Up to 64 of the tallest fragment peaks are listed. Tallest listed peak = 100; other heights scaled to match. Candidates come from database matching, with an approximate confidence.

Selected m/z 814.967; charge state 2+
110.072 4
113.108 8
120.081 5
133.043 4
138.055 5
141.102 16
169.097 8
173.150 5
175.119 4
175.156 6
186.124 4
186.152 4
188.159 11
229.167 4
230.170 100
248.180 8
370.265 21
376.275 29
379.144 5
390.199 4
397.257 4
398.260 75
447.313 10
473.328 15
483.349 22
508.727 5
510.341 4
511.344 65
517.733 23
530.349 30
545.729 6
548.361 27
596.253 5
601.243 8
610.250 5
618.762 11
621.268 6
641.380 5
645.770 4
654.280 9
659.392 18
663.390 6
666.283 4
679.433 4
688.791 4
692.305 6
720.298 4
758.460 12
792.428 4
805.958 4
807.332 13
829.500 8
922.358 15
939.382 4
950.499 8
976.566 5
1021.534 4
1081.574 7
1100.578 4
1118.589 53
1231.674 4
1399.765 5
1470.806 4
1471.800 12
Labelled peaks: 376.275: y1 | 447.313: y2 | 548.361: y3 | 663.390: y4 | 792.428: y5 | 950.499: y7 | 1021.534: y8 | 1118.589: y9 | 1231.674: y10 | 398.260: b2 | 511.344: b3 | 679.433: b5 | 1081.574: b9 | 530.349: y3-18 | 1100.578: y9-18 | 370.265: a2 | 483.349: a3 | 805.958: prec-18^2 | 141.102: int. PA-28 | 169.097: int. PA | 230.170: whole tag
Candidate: [+229.1629]-PALPAGTEDTAK[+229.1629] (confident, 99%)
PTMs: a TMT 6/10/11-plex tag on the N-terminus and a TMT 6/10/11-plex tag on K12; Chemical formula: C66[13C]8H123N15[15N]2O23; Monoisotopic mass: 1627.9187 Da; Intensity explained: 62%; Backbone bonds with an ion: 9 of 11; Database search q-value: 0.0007; From protein: Gelsolin (GSN, Q3SX14); Residues: 227-238; Taxon: Bos taurus

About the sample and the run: Sample source (organism): Bos taurus. Experimental condition: material: serum. Proteins were proteolysed with trypsin. Note that the instrument was Q Exactive.